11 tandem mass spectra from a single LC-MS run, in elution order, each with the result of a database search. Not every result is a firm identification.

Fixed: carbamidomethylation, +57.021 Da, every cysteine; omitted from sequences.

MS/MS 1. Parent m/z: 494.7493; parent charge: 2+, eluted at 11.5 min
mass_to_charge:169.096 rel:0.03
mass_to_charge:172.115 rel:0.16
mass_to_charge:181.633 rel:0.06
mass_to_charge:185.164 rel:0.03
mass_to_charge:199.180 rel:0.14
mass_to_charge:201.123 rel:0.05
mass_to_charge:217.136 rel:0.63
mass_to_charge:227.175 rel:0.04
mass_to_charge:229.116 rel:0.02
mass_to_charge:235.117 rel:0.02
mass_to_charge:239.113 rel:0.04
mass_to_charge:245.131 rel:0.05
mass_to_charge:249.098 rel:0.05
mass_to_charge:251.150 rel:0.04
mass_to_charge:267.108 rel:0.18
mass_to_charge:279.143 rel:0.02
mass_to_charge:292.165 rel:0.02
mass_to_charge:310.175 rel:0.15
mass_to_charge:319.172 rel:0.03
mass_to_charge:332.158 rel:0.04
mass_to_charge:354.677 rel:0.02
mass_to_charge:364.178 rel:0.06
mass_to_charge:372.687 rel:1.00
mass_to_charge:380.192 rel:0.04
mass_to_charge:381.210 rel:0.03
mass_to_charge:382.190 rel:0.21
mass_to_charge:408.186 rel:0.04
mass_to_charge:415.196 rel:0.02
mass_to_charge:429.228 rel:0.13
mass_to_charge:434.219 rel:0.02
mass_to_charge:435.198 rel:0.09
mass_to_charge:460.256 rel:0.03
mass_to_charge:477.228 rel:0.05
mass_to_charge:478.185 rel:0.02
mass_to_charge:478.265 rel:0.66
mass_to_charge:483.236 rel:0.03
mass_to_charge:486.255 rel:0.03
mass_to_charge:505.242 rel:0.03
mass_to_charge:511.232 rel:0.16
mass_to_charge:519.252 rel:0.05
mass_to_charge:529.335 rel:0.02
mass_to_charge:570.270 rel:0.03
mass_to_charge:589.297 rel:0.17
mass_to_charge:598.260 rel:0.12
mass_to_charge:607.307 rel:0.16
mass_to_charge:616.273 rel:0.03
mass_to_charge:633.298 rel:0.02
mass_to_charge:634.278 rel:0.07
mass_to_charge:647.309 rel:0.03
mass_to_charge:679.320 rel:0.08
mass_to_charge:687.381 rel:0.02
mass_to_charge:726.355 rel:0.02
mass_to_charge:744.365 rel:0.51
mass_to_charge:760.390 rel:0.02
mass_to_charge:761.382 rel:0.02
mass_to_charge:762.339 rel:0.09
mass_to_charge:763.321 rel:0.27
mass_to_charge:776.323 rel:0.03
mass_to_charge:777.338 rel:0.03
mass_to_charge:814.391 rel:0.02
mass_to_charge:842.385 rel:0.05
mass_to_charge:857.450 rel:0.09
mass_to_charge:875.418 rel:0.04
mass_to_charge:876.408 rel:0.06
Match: MIHEPAYK, firm, 99%
Fragment matches: {"y(2)": 310.175, "y(3)": 381.210, "y(4)": 478.265, "y(5)": 607.307, "y(6)": 744.365, "y(6)^2": 372.687, "y(7)": 857.450, "y(7)^2": 429.228, "b(2)": 245.131, "b(3)": 382.190, "b(4)": 511.232, "b(6)": 679.320, "b(7)": 842.385, "y(2)-18": 292.165, "y(4)-18": 460.256, "y(5)-18": 589.297, "y(6)-18": 726.355, "b(3)-18": 364.178, "a(2)": 217.136, "a(4)": 483.236, "a(7)": 814.391, "PA internal": 169.096, "HE-28 internal": 239.113, "HE-18 internal": 249.098, "IH internal": 251.150, "HE internal": 267.108, "PAY internal": 332.158, "IHE internal": 380.192, "HEPA internal": 435.198}

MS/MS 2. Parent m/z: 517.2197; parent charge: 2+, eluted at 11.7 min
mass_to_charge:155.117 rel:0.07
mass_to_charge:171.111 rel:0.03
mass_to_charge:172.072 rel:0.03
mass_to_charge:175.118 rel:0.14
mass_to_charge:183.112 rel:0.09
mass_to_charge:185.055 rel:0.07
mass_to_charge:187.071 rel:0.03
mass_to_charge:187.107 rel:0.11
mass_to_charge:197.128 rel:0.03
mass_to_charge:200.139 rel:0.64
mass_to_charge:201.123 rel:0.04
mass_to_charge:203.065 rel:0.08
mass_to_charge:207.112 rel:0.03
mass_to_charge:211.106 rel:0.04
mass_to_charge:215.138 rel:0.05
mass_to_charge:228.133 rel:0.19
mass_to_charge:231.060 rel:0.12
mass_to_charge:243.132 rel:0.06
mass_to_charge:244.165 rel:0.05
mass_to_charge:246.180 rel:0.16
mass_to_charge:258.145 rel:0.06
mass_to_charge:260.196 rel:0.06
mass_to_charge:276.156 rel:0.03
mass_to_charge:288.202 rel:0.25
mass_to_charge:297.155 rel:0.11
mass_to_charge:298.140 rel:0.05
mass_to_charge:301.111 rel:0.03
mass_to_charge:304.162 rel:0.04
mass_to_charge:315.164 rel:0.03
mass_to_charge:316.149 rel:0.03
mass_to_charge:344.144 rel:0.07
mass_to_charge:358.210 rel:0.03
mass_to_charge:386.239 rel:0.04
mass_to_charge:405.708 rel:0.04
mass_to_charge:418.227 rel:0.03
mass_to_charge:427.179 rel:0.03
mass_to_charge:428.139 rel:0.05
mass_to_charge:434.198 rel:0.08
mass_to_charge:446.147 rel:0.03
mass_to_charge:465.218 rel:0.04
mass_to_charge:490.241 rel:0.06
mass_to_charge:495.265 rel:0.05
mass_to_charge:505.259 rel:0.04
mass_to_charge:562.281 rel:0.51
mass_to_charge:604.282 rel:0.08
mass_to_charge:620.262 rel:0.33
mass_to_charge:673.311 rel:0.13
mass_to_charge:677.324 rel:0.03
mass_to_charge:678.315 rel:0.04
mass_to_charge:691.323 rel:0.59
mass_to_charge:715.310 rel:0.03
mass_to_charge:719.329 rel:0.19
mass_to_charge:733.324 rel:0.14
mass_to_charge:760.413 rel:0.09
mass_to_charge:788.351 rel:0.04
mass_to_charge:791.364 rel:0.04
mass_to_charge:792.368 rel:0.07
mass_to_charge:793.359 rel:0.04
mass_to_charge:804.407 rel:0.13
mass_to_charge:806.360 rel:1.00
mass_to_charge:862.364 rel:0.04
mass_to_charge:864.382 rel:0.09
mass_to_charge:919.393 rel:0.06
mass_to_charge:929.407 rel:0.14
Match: NGEENWER, good, 90%
Fragment matches: {"y(1)": 175.118, "y(2)": 304.162, "y(3)": 490.241, "y(4)": 604.282, "y(5)": 733.324, "y(6)": 862.364, "y(7)": 919.393, "b(2)": 172.072, "b(3)": 301.111, "y(5)-18": 715.310}
Likely co-fragmented peptide: DDIEGSGDVK [z=2] - b(2) 231.060, y(2) 246.180, b(3) 344.144, y(4) 418.227, y(5) 505.259, y(6) 562.281, y(7) 691.323, y(8) 804.407

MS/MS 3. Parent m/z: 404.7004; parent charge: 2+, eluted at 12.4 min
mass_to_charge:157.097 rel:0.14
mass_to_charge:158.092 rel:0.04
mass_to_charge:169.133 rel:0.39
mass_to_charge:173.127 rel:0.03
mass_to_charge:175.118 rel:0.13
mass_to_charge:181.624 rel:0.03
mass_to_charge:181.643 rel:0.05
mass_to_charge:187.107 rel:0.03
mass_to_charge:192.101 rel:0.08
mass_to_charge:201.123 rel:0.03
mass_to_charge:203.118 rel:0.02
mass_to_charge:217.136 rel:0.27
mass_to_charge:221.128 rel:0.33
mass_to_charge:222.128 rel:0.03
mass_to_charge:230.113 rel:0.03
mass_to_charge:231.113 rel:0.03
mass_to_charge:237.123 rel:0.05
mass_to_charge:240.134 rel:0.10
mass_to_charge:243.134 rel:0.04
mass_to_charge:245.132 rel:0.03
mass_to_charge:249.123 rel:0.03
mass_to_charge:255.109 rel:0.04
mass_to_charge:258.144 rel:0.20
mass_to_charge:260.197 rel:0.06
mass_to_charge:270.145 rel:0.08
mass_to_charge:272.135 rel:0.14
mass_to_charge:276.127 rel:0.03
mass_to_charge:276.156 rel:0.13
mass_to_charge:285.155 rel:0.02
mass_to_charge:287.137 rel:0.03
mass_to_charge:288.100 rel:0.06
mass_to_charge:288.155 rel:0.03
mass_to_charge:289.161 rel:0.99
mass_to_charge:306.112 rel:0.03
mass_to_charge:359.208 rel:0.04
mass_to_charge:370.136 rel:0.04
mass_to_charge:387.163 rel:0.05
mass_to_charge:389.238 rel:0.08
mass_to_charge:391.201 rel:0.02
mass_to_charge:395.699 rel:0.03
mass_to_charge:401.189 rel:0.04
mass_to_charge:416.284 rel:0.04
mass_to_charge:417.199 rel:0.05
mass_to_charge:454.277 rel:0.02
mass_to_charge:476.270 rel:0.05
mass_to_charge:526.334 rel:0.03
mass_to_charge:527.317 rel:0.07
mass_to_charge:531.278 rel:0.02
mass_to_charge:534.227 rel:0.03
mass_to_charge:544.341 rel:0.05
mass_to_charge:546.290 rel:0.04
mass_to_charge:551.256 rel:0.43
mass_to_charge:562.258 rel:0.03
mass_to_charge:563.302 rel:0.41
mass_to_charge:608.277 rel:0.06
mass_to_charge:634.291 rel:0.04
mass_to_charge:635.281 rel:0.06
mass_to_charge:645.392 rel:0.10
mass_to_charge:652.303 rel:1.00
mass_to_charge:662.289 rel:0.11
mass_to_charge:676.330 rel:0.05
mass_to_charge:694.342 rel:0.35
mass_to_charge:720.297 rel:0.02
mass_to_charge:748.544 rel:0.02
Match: GVTFDNR, good, 85%
Fragment matches: {"y(1)": 175.118, "y(2)": 289.161, "y(4)": 551.256, "y(5)": 652.303, "b(2)": 157.097, "b(3)": 258.144, "y(1)-17": 158.092, "y(2)-17": 272.135, "y(3)-17": 387.163, "y(4)-17": 534.227, "y(5)-17": 635.281, "b(3)-18": 240.134, "p-18^2": 395.699, "VT-28 internal": 173.127, "VT internal": 201.123, "TF-28 internal": 221.128, "TF-18 internal": 231.113, "TF internal": 249.123}
Likely co-fragmented peptide: IMSSIEK [z=2] - b(2) 245.132, y(2) 276.156, y(3) 389.238, y(4) 476.270, y(5) 563.302, y(6) 694.342

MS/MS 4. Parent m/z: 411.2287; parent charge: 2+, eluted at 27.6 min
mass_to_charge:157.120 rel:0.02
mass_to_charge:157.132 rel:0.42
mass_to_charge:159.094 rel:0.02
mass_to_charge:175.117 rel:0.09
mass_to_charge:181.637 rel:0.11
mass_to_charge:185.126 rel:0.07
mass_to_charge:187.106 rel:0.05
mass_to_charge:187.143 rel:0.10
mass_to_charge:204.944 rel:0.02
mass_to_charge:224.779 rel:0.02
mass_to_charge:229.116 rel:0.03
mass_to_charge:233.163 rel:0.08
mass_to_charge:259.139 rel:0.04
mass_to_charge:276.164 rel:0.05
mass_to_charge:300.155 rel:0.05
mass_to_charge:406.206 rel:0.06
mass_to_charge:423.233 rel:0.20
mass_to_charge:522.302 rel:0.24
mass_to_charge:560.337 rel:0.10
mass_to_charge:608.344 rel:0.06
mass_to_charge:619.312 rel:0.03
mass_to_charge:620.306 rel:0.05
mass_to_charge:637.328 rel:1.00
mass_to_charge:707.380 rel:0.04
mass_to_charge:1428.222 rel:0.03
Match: AIDVFTR, firm, 99%
Fragment matches: {"y(1)": 175.117, "y(2)": 276.164, "y(3)": 423.233, "y(4)": 522.302, "y(5)": 637.328, "b(2)": 185.126, "b(3)": 300.155, "y(2)-17": 259.139, "y(3)-17": 406.206, "y(5)-18": 619.312, "y(5)-17": 620.306, "a(2)": 157.132, "ID internal": 229.116}

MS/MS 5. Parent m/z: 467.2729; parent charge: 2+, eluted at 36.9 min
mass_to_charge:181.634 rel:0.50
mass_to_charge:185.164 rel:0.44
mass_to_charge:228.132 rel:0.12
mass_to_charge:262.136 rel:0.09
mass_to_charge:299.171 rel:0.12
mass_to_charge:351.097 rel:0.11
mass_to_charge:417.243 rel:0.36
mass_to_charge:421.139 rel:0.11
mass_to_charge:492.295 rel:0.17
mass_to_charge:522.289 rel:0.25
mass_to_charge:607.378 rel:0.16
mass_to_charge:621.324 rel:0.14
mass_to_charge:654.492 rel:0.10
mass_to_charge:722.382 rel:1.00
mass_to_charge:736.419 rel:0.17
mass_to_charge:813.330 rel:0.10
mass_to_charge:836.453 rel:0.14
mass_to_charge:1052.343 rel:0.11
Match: LNAIIFDK, good, 90%
Fragment matches: {"y(2)": 262.136, "y(4)": 522.289, "b(2)": 228.132, "b(3)": 299.171}

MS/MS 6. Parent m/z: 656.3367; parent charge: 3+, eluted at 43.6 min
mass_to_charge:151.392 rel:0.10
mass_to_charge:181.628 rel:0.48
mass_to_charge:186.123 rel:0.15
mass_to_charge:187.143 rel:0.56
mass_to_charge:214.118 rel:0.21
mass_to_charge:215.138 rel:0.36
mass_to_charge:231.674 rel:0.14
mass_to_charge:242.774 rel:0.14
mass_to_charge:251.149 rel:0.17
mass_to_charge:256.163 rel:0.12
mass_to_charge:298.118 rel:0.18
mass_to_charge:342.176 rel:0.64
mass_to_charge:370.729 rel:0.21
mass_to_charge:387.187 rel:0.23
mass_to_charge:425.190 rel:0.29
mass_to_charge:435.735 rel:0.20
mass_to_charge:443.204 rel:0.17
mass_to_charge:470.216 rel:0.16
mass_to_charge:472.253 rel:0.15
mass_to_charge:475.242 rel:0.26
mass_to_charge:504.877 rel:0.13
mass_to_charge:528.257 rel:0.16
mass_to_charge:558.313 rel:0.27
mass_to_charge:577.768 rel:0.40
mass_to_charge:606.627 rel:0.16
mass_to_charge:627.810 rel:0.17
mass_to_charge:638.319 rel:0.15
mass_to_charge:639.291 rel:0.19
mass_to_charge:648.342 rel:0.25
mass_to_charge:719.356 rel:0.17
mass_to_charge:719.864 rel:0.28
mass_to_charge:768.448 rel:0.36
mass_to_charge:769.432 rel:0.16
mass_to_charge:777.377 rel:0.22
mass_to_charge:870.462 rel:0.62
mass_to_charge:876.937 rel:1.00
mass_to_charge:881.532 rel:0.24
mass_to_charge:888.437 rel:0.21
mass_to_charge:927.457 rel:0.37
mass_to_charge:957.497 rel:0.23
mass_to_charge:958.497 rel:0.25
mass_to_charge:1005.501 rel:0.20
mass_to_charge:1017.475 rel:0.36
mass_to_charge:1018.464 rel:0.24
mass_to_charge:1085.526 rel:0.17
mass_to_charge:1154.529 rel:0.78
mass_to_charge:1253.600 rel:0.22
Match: ITSEVALVHENALDNWR, firm, 99%
Fragment matches: {"y(3)": 475.242, "y(7)": 888.437, "y(8)": 1017.475, "y(9)": 1154.529, "y(9)^2": 577.768, "y(10)": 1253.600, "y(12)^2": 719.356, "y(15)^2": 876.937, "y(16)^2": 927.457, "b(2)": 215.138, "a(2)": 187.143, "SEVA internal": 387.187}
Likely co-fragmented peptide: HLHGLPILQSPSLTPAER [z=3] - b(2) 251.149, y(4) 472.253, b(5) 558.313, b(7) 768.448, y(8) 870.462, b(8) 881.532, y(9) 957.497

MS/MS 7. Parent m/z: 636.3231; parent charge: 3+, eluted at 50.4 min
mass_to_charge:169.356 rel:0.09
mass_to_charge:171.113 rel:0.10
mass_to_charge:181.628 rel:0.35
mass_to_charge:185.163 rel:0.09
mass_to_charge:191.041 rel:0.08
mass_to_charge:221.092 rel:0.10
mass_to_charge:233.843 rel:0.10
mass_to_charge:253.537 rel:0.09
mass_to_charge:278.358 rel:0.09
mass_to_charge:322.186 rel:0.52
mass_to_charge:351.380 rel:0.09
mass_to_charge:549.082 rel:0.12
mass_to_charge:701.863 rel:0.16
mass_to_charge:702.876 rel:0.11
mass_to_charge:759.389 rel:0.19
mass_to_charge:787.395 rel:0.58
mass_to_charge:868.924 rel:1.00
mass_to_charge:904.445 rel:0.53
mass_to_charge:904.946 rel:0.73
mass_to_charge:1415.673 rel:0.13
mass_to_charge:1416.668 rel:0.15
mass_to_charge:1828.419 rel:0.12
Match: VAYGNGLRPDIWQDFR, good, 90%
Fragment matches: {"y(2)": 322.186, "y(11)^2": 701.863, "y(13)^2": 787.395, "y(14)^2": 868.924, "y(15)^2": 904.445, "b(2)": 171.113, "YG internal": 221.092, "y(15)^2+i": 904.946}

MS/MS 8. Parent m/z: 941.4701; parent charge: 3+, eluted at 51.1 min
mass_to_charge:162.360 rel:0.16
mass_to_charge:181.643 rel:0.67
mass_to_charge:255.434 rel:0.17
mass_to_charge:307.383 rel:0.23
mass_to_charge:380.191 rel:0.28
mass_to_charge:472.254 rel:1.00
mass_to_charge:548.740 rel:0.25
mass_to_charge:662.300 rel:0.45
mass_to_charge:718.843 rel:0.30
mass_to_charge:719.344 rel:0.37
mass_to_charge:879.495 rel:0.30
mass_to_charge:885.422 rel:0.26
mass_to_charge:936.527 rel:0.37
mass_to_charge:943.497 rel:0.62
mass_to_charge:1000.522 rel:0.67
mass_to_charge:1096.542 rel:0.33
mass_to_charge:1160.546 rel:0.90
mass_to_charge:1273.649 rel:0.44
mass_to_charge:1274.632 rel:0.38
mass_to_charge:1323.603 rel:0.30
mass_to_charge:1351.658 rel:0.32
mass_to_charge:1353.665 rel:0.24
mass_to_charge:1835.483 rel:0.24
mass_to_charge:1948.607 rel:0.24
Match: EHLPAATM(ox)DNVQILICGPPAM(ox)VASVR, good, 90%
Fragment matches: {"y(9)": 943.497, "y(9)^2": 472.254, "y(10)": 1000.522, "y(11)": 1160.546, "y(12)": 1273.649, "b(3)": 380.191, "b(10)^2": 548.740, "b(12)": 1323.603, "b(12)^2": 662.300, "b(13)^2": 718.843, "y(10)-64": 936.527, "b(13)^2+i": 719.344}

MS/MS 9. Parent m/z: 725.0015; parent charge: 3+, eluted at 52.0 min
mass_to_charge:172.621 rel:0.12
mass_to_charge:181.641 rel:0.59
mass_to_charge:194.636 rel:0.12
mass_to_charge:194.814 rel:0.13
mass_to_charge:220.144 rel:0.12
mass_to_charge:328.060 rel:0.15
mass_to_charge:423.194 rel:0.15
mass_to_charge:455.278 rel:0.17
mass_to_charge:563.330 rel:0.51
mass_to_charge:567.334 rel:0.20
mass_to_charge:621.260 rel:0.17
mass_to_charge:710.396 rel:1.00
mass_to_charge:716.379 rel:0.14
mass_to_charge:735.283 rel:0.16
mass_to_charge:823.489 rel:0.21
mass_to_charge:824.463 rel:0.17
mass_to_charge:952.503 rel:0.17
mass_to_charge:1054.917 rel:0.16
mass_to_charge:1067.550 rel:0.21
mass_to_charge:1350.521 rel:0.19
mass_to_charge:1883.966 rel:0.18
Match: DDGPHVNQNEDEIFFQLR, good, 90%
Fragment matches: {"y(4)": 563.330, "y(5)": 710.396, "y(6)": 823.489, "y(8)": 1067.550, "b(6)": 621.260, "b(12)": 1350.521}

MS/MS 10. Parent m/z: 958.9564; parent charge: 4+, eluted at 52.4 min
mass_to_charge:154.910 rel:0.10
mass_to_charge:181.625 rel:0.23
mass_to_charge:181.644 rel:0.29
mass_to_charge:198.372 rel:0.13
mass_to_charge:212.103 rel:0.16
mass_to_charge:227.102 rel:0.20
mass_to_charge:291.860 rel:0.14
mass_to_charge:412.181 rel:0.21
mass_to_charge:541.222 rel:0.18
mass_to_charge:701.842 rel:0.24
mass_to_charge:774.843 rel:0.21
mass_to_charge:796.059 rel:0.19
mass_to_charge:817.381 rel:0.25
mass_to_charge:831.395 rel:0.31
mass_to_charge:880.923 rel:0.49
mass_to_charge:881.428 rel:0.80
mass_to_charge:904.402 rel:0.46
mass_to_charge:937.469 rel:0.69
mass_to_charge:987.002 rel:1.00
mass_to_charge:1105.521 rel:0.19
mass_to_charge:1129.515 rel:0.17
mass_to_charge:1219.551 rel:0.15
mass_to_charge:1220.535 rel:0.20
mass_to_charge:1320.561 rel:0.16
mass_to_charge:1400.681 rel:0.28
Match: KGPHQWEYGDHGGVLVLVPENAETDSISYSTDFGK, tentative, 60%
Fragment matches: {"y(7)": 817.381, "y(8)": 904.402, "y(11)": 1219.551, "b(14)^2": 774.843, "b(15)^2": 831.395, "b(16)^2": 880.923, "b(17)^2": 937.469, "b(18)^2": 987.002, "PE internal": 227.102, "PENA internal": 412.181, "PENAE internal": 541.222, "b(16)^2+i": 881.428}

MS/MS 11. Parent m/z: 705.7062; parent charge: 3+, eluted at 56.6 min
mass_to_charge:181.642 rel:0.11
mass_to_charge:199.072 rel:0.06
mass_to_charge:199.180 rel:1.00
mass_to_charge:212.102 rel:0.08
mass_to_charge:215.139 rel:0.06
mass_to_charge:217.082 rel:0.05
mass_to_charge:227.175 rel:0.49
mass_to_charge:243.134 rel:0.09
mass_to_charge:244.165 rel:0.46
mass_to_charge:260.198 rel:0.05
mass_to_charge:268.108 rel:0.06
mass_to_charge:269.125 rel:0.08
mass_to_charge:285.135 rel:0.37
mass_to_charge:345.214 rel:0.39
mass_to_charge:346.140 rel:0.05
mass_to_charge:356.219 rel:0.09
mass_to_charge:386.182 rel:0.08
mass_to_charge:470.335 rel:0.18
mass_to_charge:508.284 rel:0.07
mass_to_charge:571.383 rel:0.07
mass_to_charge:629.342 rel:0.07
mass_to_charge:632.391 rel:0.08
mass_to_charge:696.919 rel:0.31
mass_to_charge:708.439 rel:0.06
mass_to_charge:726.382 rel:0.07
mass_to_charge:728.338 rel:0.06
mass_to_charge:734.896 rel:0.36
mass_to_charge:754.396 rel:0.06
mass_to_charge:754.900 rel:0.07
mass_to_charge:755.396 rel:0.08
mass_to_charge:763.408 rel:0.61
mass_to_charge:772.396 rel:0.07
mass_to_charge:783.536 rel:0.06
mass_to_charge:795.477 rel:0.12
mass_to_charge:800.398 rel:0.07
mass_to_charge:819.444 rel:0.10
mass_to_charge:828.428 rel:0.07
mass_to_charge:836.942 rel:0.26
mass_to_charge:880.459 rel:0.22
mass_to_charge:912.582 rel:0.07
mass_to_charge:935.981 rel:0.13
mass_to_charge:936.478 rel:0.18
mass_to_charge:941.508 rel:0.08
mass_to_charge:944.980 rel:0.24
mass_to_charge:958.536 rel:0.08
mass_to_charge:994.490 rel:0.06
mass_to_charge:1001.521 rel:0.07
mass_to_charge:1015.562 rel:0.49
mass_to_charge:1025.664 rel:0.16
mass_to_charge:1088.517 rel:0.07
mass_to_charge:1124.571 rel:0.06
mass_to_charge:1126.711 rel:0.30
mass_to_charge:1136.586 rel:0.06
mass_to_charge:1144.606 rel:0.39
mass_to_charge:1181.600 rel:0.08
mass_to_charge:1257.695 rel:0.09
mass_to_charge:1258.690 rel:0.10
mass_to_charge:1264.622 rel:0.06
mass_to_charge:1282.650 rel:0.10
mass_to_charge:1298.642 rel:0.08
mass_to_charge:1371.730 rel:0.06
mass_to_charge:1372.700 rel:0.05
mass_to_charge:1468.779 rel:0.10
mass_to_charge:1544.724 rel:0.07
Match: LLESFGPNLEGYSHLITPK, firm, 99%
Fragment matches: {"y(2)": 244.165, "y(3)": 345.214, "y(5)": 571.383, "y(6)": 708.439, "y(7)": 795.477, "y(8)": 958.536, "y(9)": 1015.562, "y(9)^2": 508.284, "y(10)": 1144.606, "y(11)": 1257.695, "y(11)^2": 629.342, "y(12)": 1371.730, "y(13)": 1468.779, "y(13)^2": 734.896, "y(14)^2": 763.408, "y(15)^2": 836.942, "y(16)^2": 880.459, "y(17)^2": 944.980, "y(18)^2": 1001.521, "b(2)": 227.175, "b(3)": 356.219, "b(14)": 1544.724, "b(17)^2": 936.478, "y(8)-17": 941.508, "y(14)-18^2": 754.396, "y(14)-17^2": 754.900, "y(15)-17^2": 828.428, "y(17)-18^2": 935.981, "b(7)-18": 726.382, "a(2)": 199.180, "ES-18 internal": 199.072, "PN internal": 212.102, "IT internal": 215.139, "ES internal": 217.082, "LE internal": 243.134, "GPN internal": 269.125, "y(14)-17^2+i": 755.396, "y(11)+i": 1258.690}
Likely co-fragmented peptide: FHTIESLLPLIK [z=2] - y(2) 260.198, b(2) 285.135, b(3) 386.182, y(4) 470.335, y(7) 783.536, y(8) 912.582, y(9) 1025.664, y(10) 1126.711

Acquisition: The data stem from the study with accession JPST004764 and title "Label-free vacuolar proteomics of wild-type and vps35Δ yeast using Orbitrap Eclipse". Taxon: Saccharomyces cerevisiae. Sample conditions: strain: BY4741; material: isolated vacuoles; genotype: vps35 deletion; time: stationary phase. The peptides come from proteins digested with trypsin. Spectra were acquired by HCD fragmentation; the instrument was Orbitrap Eclipse.